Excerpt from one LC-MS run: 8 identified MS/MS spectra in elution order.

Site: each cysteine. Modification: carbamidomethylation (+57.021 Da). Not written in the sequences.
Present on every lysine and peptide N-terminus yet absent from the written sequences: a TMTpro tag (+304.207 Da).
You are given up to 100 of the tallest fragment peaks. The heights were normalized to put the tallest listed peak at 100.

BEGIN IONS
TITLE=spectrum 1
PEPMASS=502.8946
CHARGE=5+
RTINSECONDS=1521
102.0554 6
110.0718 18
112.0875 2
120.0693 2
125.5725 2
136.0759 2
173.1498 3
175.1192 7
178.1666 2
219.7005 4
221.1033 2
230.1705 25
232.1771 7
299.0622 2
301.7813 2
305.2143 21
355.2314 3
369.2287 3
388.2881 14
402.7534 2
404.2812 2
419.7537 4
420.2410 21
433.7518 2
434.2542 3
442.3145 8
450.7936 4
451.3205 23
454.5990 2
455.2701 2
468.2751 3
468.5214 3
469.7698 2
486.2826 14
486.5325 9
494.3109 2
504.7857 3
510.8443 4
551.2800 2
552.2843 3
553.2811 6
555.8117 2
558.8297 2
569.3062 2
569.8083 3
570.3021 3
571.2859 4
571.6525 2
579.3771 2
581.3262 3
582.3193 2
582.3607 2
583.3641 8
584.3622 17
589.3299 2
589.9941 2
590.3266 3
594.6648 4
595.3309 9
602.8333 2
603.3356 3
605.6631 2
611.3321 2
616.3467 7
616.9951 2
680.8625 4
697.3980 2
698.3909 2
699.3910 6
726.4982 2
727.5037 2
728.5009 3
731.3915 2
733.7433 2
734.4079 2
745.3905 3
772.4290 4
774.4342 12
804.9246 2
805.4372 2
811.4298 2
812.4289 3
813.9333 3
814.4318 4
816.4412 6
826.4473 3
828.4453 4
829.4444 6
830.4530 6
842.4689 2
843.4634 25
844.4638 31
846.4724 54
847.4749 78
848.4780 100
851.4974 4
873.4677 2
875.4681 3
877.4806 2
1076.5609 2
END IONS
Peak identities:
451.3205: y1
442.3145: y2^2
510.8443: y3^2
697.3980: y6^2
805.4372: y8^2
468.2751: b1
450.7936: b2^2
494.3109: b3^2
558.8297: b4^2
616.3467: b5^2
680.8625: b6^2
745.3905: b7^2
102.0554: E immonium
110.0718: H immonium
136.0759: Y immonium
305.2143: intact tag
Assignment: YKSEDEEHKK as its M+1 isotope 90%
PTMs: only the fixed ones
Elemental formula: C87[13C]28H185N19[15N]8O33
Explained intensity: 15%
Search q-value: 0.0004
Measured neutral mass: 2509.437 Da (M+1 peak)
Order taken from the database: none

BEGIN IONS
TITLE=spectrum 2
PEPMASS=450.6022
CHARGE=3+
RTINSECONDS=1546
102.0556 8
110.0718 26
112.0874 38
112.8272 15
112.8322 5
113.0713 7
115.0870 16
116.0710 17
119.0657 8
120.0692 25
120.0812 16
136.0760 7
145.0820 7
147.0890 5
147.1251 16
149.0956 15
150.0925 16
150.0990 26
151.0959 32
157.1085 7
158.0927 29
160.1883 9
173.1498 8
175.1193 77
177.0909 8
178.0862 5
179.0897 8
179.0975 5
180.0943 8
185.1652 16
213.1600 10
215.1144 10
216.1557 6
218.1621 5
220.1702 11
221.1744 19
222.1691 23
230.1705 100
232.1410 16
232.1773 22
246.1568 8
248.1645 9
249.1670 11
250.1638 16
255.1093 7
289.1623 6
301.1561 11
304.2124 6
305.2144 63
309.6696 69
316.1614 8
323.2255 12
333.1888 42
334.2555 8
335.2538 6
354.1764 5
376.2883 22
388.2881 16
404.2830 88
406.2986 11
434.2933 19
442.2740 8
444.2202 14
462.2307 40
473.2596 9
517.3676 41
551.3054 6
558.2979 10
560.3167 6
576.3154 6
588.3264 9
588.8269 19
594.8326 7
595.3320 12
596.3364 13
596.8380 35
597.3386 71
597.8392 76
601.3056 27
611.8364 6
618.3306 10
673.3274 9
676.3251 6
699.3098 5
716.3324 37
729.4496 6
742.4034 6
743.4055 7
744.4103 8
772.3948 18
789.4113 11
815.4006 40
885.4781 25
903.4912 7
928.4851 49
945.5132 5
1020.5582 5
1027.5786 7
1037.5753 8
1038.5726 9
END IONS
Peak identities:
175.1193: y1
232.1410: y2
333.1888: y3
462.2307: y4
618.3306: y5
309.6696: y5^2
945.5132: y8
473.2596: y8^2
404.2830: b1
517.3676: b2
157.1085: y1-H2O
158.0927: y1-NH3
215.1144: y2-NH3
316.1614: y3-NH3
444.2202: y4-H2O
601.3056: y5-NH3
301.1561: y5-NH3^2
716.3324: y6-NH3
815.4006: y7-NH3
928.4851: y8-NH3
376.2883: a1
102.0556: E immonium
112.0874: R-NH3 immonium
305.2144: intact tag
Assignment: VIVDRETGR as its M+1 isotope 99%
PTMs: only the fixed ones
Elemental formula: C51[13C]7H102N16[15N]2O18
Explained intensity: 41%
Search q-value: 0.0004
Measured neutral mass: 1348.785 Da (M+1 peak)
Order taken from the database: V3-D4

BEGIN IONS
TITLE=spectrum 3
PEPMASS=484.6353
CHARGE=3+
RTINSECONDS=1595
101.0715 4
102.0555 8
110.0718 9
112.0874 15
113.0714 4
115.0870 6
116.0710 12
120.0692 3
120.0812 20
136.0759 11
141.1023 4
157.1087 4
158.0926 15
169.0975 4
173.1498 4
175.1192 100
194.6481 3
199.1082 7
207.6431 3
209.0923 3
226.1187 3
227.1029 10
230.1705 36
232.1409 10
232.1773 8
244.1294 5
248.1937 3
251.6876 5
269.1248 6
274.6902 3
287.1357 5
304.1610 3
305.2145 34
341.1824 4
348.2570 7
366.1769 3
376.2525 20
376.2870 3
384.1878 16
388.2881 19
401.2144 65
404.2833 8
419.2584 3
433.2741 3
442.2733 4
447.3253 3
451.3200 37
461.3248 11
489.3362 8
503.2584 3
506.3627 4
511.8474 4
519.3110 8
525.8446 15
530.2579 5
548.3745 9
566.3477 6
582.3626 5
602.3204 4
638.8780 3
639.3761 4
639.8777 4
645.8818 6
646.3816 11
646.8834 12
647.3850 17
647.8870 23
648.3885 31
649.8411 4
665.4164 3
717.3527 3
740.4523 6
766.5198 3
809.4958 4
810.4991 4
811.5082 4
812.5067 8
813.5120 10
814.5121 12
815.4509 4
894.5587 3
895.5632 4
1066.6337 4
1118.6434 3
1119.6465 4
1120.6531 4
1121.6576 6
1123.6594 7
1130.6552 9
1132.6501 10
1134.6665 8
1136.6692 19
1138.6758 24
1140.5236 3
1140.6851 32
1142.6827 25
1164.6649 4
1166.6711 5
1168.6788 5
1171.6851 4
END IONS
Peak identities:
175.1192: y1
304.1610: y2
401.2144: y3
530.2579: y4
376.2525: b1
489.3362: b2
461.3248: b3^2
525.8446: b4^2
157.1087: y1-H2O
158.0926: y1-NH3
287.1357: y2-NH3
384.1878: y3-NH3
348.2570: a1
102.0555: E immonium
112.0874: R-NH3 immonium
305.2145: intact tag
Assignment: ALKEPER as its M+1 isotope 99%
PTMs: only the fixed ones
Elemental formula: C52[13C]14H113N13[15N]4O18
Explained intensity: 33%
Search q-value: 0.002
Measured neutral mass: 1450.884 Da (M+1 peak)
Order taken from the database: none

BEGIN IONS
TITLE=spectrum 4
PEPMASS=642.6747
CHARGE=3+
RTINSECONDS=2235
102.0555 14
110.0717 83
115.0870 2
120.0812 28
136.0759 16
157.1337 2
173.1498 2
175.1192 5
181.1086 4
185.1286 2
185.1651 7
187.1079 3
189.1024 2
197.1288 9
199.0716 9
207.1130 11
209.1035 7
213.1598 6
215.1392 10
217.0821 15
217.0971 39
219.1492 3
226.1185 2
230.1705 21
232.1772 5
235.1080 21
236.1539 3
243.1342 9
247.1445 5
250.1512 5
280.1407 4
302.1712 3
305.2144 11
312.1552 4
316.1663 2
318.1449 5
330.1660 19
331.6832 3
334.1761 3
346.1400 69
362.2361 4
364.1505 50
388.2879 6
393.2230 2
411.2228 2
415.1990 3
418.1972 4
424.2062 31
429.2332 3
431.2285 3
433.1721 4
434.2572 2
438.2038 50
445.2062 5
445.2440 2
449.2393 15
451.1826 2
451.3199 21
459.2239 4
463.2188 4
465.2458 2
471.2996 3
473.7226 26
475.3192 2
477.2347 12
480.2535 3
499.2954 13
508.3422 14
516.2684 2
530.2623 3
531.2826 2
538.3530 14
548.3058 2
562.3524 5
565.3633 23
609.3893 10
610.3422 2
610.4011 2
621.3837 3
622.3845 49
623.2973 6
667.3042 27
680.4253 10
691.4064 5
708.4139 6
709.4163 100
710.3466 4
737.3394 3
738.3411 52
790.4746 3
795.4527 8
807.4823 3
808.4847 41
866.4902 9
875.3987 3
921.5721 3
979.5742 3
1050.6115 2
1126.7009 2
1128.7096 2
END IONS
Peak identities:
451.3199: y1
538.3530: y2
609.3893: y3
680.4253: y4
795.4527: y5
866.4902: y6
979.5742: y7
1050.6115: y8
465.2458: b1
667.3042: b3
738.3411: b4
875.3987: b5
438.2038: b5^2
473.7226: b6^2
530.2623: b7^2
623.2973: b9^2
710.3466: a4
280.1407: int(AHA)
393.2230: int(AHAI)
110.0717: H immonium
305.2144: intact tag
Assignment: CSDAHAIADAASK as its M+1 isotope 99%
PTMs: only the fixed ones
Elemental formula: C68[13C]14H135N19[15N]4O27S
Explained intensity: 30%
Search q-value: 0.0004
Measured neutral mass: 1925.002 Da (M+1 peak)
Order taken from the database: S2-D3

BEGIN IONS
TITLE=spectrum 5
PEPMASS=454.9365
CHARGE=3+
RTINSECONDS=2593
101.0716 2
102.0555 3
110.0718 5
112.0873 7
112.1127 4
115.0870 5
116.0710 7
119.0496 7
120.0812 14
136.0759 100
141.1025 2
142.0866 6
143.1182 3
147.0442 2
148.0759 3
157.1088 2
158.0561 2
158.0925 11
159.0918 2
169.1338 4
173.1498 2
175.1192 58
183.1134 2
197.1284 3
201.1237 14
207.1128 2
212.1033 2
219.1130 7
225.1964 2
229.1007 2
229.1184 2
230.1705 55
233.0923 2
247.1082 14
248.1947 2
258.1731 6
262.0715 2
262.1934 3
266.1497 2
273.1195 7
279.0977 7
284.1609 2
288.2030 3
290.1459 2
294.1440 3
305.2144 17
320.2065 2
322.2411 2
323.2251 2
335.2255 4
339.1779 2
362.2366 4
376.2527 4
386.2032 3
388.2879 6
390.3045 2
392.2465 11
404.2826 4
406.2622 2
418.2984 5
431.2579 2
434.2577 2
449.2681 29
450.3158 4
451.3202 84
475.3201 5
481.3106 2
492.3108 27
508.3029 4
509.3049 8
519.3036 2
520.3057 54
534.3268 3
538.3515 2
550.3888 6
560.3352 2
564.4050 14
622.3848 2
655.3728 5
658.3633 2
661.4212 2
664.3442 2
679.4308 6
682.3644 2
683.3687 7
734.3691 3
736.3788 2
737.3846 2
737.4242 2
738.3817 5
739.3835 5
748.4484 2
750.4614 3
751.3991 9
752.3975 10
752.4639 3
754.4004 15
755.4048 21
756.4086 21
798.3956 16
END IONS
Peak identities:
451.3202: y1
564.4050: y2
679.4308: y3
392.2465: b1
449.2681: b2
520.3057: b3
683.3687: b4
798.3956: b5
661.4212: y3-H2O
431.2579: b2-H2O
492.3108: a3
655.3728: a4
201.1237: int(DL-CO)
229.1184: int(DL)
279.0977: int(YD)
136.0759: Y immonium
305.2144: intact tag
Assignment: SGAYDLK as its M+1 isotope 99%
PTMs: only the fixed ones
Elemental formula: C49[13C]14H102N10[15N]4O18
Explained intensity: 46%
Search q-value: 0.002
Measured neutral mass: 1361.788 Da (M+1 peak)
Order taken from the database: none

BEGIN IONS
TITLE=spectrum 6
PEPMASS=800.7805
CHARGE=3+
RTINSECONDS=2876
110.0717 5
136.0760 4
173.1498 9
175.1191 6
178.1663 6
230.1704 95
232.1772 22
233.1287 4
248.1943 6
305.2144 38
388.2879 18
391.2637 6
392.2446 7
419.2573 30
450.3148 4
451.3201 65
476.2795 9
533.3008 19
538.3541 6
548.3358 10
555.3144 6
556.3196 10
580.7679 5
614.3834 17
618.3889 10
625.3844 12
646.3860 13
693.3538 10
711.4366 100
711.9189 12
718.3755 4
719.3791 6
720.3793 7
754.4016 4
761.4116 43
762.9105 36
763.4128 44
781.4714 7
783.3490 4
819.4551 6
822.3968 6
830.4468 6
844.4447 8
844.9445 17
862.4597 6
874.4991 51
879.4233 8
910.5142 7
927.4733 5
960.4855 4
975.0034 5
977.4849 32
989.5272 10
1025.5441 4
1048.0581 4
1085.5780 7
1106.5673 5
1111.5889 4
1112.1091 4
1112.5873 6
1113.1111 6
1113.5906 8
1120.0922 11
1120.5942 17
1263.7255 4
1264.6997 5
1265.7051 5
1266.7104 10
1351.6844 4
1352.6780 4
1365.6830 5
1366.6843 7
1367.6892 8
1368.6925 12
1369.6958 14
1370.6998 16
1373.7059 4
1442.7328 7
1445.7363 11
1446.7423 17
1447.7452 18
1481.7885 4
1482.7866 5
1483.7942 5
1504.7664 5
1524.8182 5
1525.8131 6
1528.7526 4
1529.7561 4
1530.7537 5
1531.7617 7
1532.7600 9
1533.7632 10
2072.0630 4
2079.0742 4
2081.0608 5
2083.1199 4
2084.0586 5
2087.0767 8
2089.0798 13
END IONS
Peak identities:
451.3201: y1
614.3834: y2
711.4366: y3
874.4991: y4
989.5272: y5
819.4551: y8^2
419.2573: b1
476.2795: b2
533.3008: b3
646.3860: b4
761.4116: b5
862.4597: b6
977.4849: b7
1524.8182: b9
762.9105: b9^2
844.4447: b10^2
754.4016: b9-NH3^2
391.2637: a1
618.3889: a4
136.0760: Y immonium
305.2144: intact tag
763.4128: b9^2 13C
844.9445: b10^2 13C
1525.8131: b9 13C
Assignment: NGGIDTDKDYPYK as its M+2 isotope 99%
PTMs: only the fixed ones
Elemental formula: C89[13C]21H171N19[15N]6O33
Explained intensity: 47%
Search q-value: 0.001
Measured neutral mass: 2399.320 Da (M+2 peak)
Order taken from the database: none

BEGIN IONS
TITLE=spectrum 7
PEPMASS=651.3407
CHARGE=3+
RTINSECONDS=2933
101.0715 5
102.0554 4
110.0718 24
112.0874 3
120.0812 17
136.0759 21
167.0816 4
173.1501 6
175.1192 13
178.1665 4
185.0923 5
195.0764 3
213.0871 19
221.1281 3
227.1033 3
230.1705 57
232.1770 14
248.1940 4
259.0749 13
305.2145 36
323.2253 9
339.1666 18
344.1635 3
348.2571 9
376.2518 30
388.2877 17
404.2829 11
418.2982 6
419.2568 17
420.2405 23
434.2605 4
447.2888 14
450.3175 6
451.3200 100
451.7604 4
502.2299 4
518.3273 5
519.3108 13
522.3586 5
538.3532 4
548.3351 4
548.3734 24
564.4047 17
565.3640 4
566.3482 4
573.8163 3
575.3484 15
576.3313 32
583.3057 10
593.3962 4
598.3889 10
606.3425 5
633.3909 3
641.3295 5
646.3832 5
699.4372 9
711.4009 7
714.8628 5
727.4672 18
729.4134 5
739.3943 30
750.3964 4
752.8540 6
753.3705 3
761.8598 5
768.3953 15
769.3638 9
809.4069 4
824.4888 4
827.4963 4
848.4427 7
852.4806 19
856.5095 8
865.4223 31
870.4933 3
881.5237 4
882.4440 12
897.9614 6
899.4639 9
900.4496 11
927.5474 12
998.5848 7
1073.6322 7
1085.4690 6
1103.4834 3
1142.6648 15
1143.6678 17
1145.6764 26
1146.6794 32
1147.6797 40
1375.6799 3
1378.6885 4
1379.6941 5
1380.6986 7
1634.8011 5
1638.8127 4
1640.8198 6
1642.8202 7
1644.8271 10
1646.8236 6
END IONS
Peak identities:
451.3200: y1
598.3889: y2
699.4372: y3
827.4963: y5
404.2829: b1
519.3108: b2
606.3425: b3
750.3964: b5
865.4223: b6
120.0812: F immonium
305.2145: intact tag
Assignment: VDSSGDVCGATFK as its M+1 isotope 99%
PTMs: only the fixed ones
Elemental formula: C71[13C]14H137N17[15N]4O28S
Explained intensity: 21%
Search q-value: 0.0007
Measured neutral mass: 1951.000 Da (M+1 peak)
Order taken from the database: S4-G5, V7-C8, G9-A10

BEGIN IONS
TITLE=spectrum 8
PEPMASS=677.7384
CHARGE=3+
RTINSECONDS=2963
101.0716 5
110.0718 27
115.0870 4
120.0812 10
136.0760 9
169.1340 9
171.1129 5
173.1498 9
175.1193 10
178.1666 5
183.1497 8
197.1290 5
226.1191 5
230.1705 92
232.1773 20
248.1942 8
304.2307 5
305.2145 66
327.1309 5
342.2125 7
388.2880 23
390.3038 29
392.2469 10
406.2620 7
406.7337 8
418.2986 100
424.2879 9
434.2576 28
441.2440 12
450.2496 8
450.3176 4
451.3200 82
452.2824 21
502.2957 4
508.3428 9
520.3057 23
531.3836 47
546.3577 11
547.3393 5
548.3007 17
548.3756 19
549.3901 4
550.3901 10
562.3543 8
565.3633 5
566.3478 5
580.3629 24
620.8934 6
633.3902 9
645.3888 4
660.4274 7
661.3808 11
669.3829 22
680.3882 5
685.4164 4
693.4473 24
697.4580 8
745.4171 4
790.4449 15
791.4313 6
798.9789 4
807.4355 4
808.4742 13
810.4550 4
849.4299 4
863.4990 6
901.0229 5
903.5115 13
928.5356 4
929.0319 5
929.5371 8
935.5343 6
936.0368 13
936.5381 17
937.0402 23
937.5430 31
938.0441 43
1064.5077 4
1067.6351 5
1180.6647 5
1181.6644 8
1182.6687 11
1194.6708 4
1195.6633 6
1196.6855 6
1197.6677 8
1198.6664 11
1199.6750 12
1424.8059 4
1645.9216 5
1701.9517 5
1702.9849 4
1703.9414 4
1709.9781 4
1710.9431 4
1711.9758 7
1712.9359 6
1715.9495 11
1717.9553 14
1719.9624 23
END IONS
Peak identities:
451.3200: y1
580.3629: y2
693.4473: y3
808.4742: y4
620.8934: y5^2
685.4164: y6^2
798.9789: y8^2
434.2576: b1
548.3007: b2
661.3808: b3
669.3829: b6^2
790.4449: b8^2
562.3543: y2-H2O
406.2620: a1
520.3057: a2
633.3902: a3
305.2145: intact tag
Assignment: ENIEKDIEK as its M+1 isotope 99%
PTMs: only the fixed ones
Elemental formula: C71[13C]21H155N15[15N]6O28
Explained intensity: 27%
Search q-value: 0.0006
Measured neutral mass: 2030.193 Da (M+1 peak)
Order taken from the database: none

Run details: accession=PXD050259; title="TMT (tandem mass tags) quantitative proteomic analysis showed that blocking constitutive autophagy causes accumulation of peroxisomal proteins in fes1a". Taxonomy: Arabidopsis thaliana. Sample conditions: material: seedlings; medium: MS solid medium. Digestion of the proteins employed trypsin. Acquisition: HCD on Q Exactive HF.